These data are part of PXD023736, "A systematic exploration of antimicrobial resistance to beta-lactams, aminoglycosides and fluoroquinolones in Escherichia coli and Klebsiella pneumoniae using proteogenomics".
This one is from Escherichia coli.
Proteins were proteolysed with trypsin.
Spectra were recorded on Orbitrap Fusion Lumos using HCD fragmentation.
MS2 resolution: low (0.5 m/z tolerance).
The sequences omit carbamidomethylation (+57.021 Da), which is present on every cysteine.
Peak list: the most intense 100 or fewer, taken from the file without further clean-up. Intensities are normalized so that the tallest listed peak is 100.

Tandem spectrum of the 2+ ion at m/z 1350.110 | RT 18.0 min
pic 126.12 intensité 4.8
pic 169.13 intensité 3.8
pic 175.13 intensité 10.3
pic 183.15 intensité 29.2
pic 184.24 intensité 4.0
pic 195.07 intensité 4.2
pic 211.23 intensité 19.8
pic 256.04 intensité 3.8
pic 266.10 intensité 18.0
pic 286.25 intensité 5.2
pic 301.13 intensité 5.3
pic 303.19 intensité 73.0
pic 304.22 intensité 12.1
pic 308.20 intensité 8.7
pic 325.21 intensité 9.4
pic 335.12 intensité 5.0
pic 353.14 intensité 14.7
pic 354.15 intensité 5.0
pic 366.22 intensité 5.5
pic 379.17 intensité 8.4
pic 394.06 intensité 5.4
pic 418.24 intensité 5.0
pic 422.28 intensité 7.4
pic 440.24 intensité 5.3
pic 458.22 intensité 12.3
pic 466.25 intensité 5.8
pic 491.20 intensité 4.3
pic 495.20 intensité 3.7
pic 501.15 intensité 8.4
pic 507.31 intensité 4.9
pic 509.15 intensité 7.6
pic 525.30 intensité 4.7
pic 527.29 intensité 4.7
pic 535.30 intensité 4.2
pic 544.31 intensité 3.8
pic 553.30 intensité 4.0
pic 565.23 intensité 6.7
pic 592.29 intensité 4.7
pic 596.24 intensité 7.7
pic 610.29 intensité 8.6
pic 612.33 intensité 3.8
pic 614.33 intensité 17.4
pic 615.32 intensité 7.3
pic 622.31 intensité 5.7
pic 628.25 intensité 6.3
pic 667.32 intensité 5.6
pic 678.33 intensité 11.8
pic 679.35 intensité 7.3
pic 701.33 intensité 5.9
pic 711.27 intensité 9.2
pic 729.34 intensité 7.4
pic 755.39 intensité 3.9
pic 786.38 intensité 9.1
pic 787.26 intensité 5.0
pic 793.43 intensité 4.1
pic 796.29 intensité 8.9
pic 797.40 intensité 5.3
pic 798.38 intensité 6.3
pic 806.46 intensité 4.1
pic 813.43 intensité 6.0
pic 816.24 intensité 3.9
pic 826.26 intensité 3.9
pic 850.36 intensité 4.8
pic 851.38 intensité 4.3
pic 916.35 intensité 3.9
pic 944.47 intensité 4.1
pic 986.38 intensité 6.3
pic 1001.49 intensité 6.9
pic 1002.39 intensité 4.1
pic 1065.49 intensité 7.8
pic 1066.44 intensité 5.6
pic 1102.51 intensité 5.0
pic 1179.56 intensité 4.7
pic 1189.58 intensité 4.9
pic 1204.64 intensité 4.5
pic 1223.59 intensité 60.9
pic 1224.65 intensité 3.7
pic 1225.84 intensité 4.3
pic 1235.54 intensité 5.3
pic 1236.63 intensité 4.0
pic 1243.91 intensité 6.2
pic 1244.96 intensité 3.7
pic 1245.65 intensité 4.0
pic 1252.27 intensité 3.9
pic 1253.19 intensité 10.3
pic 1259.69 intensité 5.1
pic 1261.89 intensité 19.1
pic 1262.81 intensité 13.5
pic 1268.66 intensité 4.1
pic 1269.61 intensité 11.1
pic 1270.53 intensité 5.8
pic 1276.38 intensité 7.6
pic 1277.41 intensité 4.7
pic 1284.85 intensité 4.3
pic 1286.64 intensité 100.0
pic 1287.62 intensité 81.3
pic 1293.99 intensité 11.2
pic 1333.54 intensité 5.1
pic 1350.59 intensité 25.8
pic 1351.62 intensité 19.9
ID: LPPASSSTTSGASNTSSTSQGDIM(ox)DQR
ID confidence: 99%
Close rivals: -
Modified residues: oxidation on M24
Formula: C105H175N33O48S
Intensity explained: 25%
Bond coverage: 14 of 26
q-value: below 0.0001
Protein: Protein HflK (hflK, P0ABC8)
Location: 379-405
Organism: Escherichia coli
Residues whose order the peaks leave open: S7-T18, S19-Q20
Marked peaks:
y1 175.13
a2 183.15
b2 211.23
y2-NH3 286.25
y2 303.19
b3 308.20
b4 379.17
y3 418.24
b5 466.25
a6 525.30
b6-H2O 535.30
b6 553.30
y4 565.23
a7 612.33
b7-H2O 622.31
y5 678.33
y6 793.43
y7 850.36
y9 1065.49
y9 iso1 1066.44
y11-H2O 1235.54
y11-H2O iso1 1236.63
y26^2+ 1293.99